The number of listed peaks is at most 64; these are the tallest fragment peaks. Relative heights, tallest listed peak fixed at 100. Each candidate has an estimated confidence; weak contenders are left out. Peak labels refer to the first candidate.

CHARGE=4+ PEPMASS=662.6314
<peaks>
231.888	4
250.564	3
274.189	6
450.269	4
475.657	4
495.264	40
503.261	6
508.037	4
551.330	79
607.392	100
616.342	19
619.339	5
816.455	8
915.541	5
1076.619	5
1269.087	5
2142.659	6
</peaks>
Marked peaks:
- 274.19: y2 +VR
- 503.26: y4 +ND
- 616.34: y5 +L
- 816.46: y7 +SL
- 915.54: y8 +V
Top candidate: IPVPGILGTSASTPTVAGIVSLLNDVR
Est. probability: 0.60
Other candidates: none in contention

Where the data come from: Sample species: Nematostella vectensis. Digestion was done with trypsin. Tandem mass spectra were obtained on Q Exactive. Fragment peaks have been charge-reduced to 1+ wherever their charge could be determined.